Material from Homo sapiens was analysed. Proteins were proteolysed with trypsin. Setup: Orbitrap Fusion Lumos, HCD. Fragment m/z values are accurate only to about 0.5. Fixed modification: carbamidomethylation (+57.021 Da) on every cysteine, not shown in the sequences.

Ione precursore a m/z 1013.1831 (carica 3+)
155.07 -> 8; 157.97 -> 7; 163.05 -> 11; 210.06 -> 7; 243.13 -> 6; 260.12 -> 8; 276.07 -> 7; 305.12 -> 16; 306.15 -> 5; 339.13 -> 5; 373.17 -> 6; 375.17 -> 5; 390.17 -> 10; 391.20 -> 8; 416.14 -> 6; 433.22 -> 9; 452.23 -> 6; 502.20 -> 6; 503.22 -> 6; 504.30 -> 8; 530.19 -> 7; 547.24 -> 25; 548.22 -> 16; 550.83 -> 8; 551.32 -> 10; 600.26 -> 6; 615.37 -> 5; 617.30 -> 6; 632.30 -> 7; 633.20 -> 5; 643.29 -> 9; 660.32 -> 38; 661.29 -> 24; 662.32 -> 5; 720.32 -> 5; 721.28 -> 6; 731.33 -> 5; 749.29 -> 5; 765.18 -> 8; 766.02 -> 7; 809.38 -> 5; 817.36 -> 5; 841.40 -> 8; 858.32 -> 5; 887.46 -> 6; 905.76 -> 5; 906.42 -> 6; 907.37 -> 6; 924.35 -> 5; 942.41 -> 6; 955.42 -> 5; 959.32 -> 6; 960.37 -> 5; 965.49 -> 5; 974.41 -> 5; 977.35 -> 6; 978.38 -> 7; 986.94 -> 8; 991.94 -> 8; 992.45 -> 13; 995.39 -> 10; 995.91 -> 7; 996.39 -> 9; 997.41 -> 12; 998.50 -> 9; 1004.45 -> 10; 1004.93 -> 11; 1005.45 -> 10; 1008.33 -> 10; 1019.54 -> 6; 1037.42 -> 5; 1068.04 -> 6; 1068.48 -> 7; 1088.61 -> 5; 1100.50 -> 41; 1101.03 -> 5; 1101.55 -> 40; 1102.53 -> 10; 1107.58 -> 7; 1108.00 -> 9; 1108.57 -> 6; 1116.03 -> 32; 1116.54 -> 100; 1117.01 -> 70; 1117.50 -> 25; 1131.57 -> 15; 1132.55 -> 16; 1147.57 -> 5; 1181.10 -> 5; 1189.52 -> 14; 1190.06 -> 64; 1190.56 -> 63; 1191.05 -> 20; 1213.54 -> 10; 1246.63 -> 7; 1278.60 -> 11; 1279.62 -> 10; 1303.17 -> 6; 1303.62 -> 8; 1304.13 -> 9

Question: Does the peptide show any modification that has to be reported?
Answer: Yes, it has carbamylation on the N-terminus.

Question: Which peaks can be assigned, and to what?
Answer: y2 = 260.12 | y3 = 375.17 | y4 = 504.30 | y6 = 720.32 | y8 = 906.42 | y10 = 1100.50 | y11 = 1213.54 | y21²⁺ = 1116.54 | y22²⁺ = 1190.06 | y24²⁺ = 1303.62 | b1 = 157.97 | b2 = 305.12 | b3 = 433.22 | b4 = 547.24 | b5 = 660.32 | b9 = 1088.61 | y2-NH3 = 243.13 | y5-H2O = 615.37 | b3-NH3 = 416.14 | b4-NH3 = 530.19 | b5-NH3 = 643.29 | b7-NH3 = 887.46 | a10 = 1131.57

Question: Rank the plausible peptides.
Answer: (+43.01)-NFQNIFPPSATLHLSNIPPSVSEEDLK
Assignment confidence: probable